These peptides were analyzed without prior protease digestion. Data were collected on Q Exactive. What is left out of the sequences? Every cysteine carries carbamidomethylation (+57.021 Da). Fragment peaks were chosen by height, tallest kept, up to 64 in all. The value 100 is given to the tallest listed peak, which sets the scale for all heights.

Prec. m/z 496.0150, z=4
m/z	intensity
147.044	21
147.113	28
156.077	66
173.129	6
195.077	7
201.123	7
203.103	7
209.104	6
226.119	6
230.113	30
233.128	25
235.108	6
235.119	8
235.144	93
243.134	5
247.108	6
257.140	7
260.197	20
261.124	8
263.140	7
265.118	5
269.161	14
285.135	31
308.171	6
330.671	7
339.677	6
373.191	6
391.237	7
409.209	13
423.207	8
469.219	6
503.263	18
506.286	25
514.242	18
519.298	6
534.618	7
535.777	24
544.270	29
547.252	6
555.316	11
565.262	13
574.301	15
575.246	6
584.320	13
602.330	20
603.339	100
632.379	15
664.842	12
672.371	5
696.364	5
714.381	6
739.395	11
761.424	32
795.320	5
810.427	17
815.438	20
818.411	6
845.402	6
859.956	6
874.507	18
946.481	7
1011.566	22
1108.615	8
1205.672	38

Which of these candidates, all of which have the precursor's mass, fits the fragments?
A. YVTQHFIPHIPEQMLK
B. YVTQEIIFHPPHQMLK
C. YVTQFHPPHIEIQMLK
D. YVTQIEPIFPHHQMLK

(C)
Compare the matched b and y ions: 8 for A, 6 for B, 14 for C and 6 for D.

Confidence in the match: 0.99
What each peak is: 603.339 (y10²⁺) | 235.144 (a2) | 1205.672 (y10) | 761.424 (y6) | 285.135 (int(FH)) | 230.113 (int(TQ)) | 147.113 (y1) | 506.286 (y8²⁺) | 1011.566 (y8) | 260.197 (y2) | 514.242 (int(TQFH)) | 874.507 (y7) | 632.379 (y5) | 574.301 (int(PPHIE)) | 235.119 (int(HP)) | 1108.615 (y9) | 201.123 (int(VT)) | 263.140 (b2) | 391.237 (y3) | 257.140 (int(FH-CO)) | 173.129 (int(VT-CO)) | 859.956 (y14²⁺) | 373.191 (int(IQM)) | 519.298 (y4) | 243.134 (int(IE))